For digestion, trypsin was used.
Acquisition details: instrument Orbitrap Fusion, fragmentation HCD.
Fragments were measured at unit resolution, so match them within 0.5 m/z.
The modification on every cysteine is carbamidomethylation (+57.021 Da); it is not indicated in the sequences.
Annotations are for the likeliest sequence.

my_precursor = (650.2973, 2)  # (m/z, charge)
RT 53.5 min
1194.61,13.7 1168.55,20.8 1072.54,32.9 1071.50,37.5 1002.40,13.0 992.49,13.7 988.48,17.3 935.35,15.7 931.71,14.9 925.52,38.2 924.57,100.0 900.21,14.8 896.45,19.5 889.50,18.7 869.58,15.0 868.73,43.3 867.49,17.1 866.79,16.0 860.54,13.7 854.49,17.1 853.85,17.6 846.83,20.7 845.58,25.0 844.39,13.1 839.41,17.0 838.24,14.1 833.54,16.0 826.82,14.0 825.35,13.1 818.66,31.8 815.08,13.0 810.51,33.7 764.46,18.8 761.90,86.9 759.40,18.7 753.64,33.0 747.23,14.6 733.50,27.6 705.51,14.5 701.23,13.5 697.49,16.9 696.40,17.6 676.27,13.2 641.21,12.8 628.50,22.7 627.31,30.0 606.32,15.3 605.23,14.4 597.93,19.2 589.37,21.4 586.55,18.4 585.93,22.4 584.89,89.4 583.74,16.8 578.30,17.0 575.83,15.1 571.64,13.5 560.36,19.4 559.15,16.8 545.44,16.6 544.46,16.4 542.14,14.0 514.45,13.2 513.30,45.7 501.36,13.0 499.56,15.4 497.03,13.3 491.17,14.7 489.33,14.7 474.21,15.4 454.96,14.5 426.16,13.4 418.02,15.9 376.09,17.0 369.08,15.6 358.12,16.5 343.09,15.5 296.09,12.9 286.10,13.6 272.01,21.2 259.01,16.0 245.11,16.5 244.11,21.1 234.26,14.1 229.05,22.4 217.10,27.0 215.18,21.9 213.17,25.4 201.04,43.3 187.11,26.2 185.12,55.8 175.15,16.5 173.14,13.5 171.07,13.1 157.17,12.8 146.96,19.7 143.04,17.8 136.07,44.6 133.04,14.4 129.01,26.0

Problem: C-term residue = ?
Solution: Lysine, symbol K.

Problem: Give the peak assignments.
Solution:
ion	m/z
Y immonium	136.07
a2	201.04
b2	229.05
y2	234.26
b3-H2O	358.12
b3	376.09
y12^2	584.89
y6	696.40
y7	753.64
y8	810.51
y9	867.49
y10	924.57
y10 isotope	925.52
y11	1071.50
y12	1168.55

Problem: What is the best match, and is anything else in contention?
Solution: MPFGGGGPYAMSK
Confidence: very high, 99%

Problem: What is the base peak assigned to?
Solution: Identity of m/z 924.57: y10 - the last 10 residues (GGGGPYAMSK), charge 1+.

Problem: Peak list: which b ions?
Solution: b2 and b3.

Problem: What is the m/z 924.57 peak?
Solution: The peak at m/z 924.57 comes from y10, that is, the last 10 residues (GGGGPYAMSK), charge 1+.

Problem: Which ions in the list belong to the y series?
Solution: y2, y6, y7, y8, y9, y10, y11 and y12.